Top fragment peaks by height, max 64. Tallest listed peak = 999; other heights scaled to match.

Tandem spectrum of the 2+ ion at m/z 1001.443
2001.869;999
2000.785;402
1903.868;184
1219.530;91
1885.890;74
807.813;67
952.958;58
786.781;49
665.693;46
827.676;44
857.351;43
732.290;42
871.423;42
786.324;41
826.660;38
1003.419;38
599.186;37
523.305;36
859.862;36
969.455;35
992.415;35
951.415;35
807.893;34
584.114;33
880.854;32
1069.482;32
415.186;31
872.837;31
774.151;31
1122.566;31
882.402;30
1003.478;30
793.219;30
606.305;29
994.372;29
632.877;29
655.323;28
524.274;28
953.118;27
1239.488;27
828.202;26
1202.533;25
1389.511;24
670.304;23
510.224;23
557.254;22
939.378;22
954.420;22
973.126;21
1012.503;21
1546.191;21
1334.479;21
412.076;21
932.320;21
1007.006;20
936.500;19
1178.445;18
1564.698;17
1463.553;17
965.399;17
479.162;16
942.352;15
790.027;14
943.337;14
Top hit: TPVKLES[+79.9663]IDGNEEESM[+15.9949]K, moderate, 75% / T[+79.9663]PVKLESIDGNEEESM[+15.9949]K, very low, 15%
Localization is not certain.
Protein: Gem-associated protein 5 (GEMIN5, Q8TEQ6); Protein positions: 751-767
Identified fragments, assuming the first:
510.22 y4
939.38 y8
1334.48 y11
1463.55 y12
992.42 precursor-H2O(2+)
2001.87 precursor

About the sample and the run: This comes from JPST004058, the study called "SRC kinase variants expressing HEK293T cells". Sample from Homo sapiens. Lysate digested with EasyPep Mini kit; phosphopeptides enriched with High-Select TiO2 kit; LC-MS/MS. Sample details: strain: HEK293T; material: cell lysate; extract: TiO2 phosphopeptide enrichment. Proteins were subjected to digestion with trypsin.